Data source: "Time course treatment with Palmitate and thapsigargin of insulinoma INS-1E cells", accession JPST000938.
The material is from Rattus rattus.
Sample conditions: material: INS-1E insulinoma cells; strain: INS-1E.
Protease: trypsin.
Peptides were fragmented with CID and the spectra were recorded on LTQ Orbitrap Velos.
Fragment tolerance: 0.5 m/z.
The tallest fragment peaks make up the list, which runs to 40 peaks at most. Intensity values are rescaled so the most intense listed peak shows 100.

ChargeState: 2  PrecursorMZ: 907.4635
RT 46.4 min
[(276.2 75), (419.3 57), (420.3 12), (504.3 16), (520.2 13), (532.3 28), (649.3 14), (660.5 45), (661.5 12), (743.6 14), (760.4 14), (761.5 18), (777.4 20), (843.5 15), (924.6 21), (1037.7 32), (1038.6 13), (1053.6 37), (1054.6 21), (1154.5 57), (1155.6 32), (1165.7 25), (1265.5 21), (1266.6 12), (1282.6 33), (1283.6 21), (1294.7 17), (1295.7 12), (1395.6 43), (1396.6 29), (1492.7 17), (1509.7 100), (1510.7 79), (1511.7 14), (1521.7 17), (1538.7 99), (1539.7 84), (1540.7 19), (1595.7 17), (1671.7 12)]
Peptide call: [iTRAQ8plex]-NLQTYLQEEDTR (99%)
Molecular formula: C70[13C]7H124N21[15N]O28 | Calculated monoisotopic mass: 1812.9161 Da | Explained intensity: 78% | Bonds covered: 9 of 11
Peaks accounted for: 1538.7 (b10), 1539.7 (b10+i), 276.2 (y2), 1154.5 (y9), 419.3 (b1), 660.5 (b3), 1395.6 (y11), 1053.6 (y8), 1282.6 (y10), 1037.7 (b6), 1155.6 (y9+i), 1396.6 (y11+i), 532.3 (b2), 1165.7 (b7), 1054.6 (y8+i), 1283.6 (y10+i), 924.6 (b5), 1265.5 (y10-NH3), 777.4 (y6), 761.5 (b4), 1521.7 (b10-NH3), 1294.7 (b8), 504.3 (a2), 743.6 (b4-H2O), 760.4 (y6-NH3), 649.3 (y5), 520.2 (y4), 1038.6 (b6+i), 1295.7 (b8+i), 661.5 (b3+i), 420.3 (b1+i), 1266.6 (y10-NH3+i)